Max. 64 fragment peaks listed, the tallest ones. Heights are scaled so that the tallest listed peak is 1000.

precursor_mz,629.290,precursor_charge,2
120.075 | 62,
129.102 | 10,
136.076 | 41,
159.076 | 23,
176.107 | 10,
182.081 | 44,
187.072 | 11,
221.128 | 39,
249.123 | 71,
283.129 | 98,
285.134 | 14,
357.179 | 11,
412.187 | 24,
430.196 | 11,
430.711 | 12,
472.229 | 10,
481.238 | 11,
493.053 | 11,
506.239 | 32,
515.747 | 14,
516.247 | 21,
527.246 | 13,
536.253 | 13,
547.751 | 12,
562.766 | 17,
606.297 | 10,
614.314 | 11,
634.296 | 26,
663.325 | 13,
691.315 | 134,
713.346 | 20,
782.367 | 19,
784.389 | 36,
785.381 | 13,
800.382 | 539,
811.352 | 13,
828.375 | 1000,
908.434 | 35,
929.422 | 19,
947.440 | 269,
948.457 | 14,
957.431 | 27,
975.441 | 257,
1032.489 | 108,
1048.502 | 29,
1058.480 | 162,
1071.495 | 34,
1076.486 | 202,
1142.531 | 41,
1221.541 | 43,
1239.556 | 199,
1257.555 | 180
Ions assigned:
b7	828.375
a7	800.382
b8	975.441
b9	1076.486
p	1257.555
b9-H2O	1058.480
b6	691.315
y2	283.129
int. FT	249.123
y1	182.081
Y immonium	136.076
y9	1142.531
int. FT-CO	221.128
y7	908.434
y8	1071.495
b4	506.239
a9	1048.502
b8-H2O	957.431
b5	634.296
y3-H2O	412.187
a2	159.076
y9-H2O(2+)	562.766
int. HF	285.134
y8-H2O(2+)	527.246
y8(2+)	536.253
b7-NH3	811.352
b2	187.072
y3	430.196
a5	606.297
Candidate: DAYRQGHFTY
Probability correct: 0.99
Modified residues: none | Chemical formula: C57H76N16O17 | Calculated monoisotopic mass: 1256.5574 Da | Explained intensity: 77% | Cleavages seen: 9 of 9 | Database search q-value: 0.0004 | Taxon: Homo sapiens | Neutral mass: 1256.565 Da | Residues whose order the peaks leave open: none

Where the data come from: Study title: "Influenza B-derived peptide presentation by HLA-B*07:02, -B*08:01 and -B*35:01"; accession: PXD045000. Origin (species): Homo sapiens. Recorded for this sample: strain: C1R.B*35:01; material: B-lymphoblastoid cells; genotype: transfected with HLA-B*35:01; treatment: uninfected; extract: HLA class I peptides immunopurified with W6/32 antibody; fraction: pool 4. These are peptides measured without any protease digest. The instrument used was Q Exactive.